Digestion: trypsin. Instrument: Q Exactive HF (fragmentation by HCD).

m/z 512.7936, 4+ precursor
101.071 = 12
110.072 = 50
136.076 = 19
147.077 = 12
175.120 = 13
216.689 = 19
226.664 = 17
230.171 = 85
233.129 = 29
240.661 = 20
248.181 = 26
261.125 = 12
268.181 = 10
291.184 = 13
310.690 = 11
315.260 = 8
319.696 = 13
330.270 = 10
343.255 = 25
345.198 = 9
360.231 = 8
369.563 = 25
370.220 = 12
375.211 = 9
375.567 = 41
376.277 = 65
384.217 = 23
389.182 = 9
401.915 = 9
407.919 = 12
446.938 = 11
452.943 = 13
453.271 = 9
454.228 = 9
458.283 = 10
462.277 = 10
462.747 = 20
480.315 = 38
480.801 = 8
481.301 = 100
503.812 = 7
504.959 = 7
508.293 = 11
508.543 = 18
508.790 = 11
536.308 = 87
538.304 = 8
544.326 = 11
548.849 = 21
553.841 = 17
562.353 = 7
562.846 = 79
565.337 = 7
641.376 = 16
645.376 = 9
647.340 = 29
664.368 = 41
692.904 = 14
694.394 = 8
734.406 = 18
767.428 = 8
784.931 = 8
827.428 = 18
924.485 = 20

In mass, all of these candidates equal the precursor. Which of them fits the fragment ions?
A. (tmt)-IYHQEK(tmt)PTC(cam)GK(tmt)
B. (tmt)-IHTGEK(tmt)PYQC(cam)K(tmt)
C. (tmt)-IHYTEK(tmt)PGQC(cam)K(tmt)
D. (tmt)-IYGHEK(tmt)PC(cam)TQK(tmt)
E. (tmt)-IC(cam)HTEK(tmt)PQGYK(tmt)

The answer is B, (tmt)-IHTGEK(tmt)PYQC(cam)K(tmt). b and y ions that find a matching peak: 2 for A, 22 for B, 10 for C, 2 for D and 2 for E.

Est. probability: 0.99
Fragment annotation:
immonium Q 101.071
immonium H 110.072
immonium Y 136.076
whole tag 230.171
internal PY-28 233.129
b2^2+ 240.661
internal PY 261.125
b3^2+ 291.184
b4-18^2+ 310.690
a1 315.260
b4^2+ 319.696
b1 343.255
b5-18^2+ 375.211
b6^3+ 375.567
y1 376.277
b5^2+ 384.217
internal PYQ 389.182
b7^3+ 407.919
y5-17^2+ 454.228
b8^3+ 462.277
y5^2+ 462.747
b2 480.315
b9^3+ 504.959
precursor-18^4+ 508.293
precursor-17^4+ 508.543
precursor-17^4+ 13C 508.790
y2 536.308
b6-18^2+ 553.841
b6^2+ 562.846
y6^2+ 641.376
internal TGEK(tmt) 645.376
y3-17 647.340
y3 664.368
b8^2+ 692.904
y8^2+ 734.406
b5 767.428
y9^2+ 784.931
y4 827.428
y5 924.485